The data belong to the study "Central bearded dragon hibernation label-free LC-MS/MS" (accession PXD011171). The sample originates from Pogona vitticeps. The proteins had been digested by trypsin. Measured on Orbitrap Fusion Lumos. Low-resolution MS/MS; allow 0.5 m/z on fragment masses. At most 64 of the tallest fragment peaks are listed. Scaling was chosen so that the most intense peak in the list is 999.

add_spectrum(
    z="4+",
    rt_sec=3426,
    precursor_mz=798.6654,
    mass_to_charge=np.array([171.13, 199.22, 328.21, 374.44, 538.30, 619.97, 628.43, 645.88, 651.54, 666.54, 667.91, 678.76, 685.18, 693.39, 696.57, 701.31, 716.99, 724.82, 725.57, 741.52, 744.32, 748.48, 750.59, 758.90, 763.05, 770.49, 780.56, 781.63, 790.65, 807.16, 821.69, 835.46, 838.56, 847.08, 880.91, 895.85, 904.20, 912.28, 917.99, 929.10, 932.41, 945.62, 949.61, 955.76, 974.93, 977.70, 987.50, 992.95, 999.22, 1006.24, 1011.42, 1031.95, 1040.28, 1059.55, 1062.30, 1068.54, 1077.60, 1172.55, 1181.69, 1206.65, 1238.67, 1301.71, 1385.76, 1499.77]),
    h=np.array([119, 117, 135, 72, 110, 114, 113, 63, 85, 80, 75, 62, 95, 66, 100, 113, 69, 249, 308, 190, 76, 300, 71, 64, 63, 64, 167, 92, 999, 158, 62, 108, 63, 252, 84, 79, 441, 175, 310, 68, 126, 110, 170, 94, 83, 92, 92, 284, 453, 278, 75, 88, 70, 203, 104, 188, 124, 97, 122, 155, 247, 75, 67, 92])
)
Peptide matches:
1. VVELPKTDEGLGFNIMGGKEQNSPIYISR, 0.99
Precursor error: -0.2 ppm
Share of listed intensity explained: 63%
Bonds covered: 22 of 28
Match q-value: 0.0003
Neutral mass: 3190.632 Da
Residues the ladder does not order: P5-K6, T7-E9, Y26-R29
Explained peaks:
- 790.65: y14^2
- 904.20: y16^2
- 917.99: y25^3
- 748.48: y6
- 1006.24: y18^2
- 847.08: y15^2
- 724.82: y13^2
- 1238.67: b12
- 1059.55: y9-H2O
- 741.52: b14-H2O^2
- 1068.54: b10
- 949.61: y8
- 807.16: b15^2
- 1206.65: y10
- 328.21: b3
- 1077.60: y9
- 1181.69: b11
- 171.13: a2
- 199.22: b2
- 619.97: b12^2
- 538.30: y4
- 835.46: y7
- 696.57: y12^2
- 955.76: y26^3
- 1499.77: b14
- 977.70: y17^2
- 1031.95: y28^3
- 651.54: y5
- 666.54: b6
- 667.91: y11^2
- 1011.42: b9
- 1385.76: b13
- 693.39: b13^2